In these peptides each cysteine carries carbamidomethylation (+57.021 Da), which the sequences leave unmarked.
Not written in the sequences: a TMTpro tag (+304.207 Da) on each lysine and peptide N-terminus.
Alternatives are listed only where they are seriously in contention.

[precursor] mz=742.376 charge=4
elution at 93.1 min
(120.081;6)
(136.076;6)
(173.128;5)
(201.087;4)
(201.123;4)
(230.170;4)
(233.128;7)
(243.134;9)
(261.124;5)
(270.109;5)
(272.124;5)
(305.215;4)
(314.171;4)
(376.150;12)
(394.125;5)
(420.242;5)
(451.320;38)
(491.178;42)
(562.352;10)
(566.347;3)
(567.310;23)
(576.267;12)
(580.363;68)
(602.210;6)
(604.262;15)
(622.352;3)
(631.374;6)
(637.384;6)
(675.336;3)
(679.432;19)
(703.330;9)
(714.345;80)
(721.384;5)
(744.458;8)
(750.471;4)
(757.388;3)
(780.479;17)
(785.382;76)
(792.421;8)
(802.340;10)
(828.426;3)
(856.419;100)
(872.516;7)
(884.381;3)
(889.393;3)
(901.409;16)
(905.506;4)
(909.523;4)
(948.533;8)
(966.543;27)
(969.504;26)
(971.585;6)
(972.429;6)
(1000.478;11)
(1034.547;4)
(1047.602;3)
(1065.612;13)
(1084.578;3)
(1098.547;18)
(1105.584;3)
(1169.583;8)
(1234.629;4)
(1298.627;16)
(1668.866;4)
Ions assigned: F immonium (120.08), Y immonium (136.08), internal TV-CO (173.13), internal EA (201.09), internal TV (201.12), internal PY-CO (233.13), internal LE (243.13), internal PY (261.12), cleaved tag (305.22), internal ALE (314.17), internal PYD (376.15), internal YDD (394.13), b1+ (420.24), y1+ (451.32), internal PYDD (491.18), y2-H2O+ (562.35), b2+ (567.31), y2+ (580.36), internal PYDDI (604.26), y3+ (679.43), internal PYDDIV (703.33), b3+ (714.35), b4-CH4SO+ (721.38), a4+ (757.39), y4+ (780.48), b4+ (785.38), b5-CH4SO+ (792.42), a5+ (828.43), b5+ (856.42), b6-CH4SO+ (905.51), y5+ (909.52), y6-H2O+ (948.53), y6+ (966.54), b6+ (969.50), b7-CH4SO+ (1034.55), y7-H2O+ (1047.60), y7+ (1065.61), b7+ (1098.55), b8-CH4SO+ (1105.58), b8+ (1169.58), b9-CH4SO+ (1234.63), b9+ (1298.63), y12+ (1668.87)
Peptide: DFM(ox)AALEAEPYDDIVGETVEK (confidence 99%)
Modifications: oxidation on M3
Monoisotopic mass: 2965.4764 Da
Share of listed intensity explained: 85%
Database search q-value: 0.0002
Source protein: Microtubule-associated protein 4 (Map4, Q5M7W5)
Protein positions: 24-44
Observed mass: 2965.475 Da

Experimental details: The biological source of the sample is Rattus norvegicus. Experimental condition: material: hippocampus; time: young adult (8 weeks old at start); tmt mix: ethanol gavage and water gavage rats; fraction: 12. Protein digestion was performed with trypsin. The instrument used was Q Exactive HF.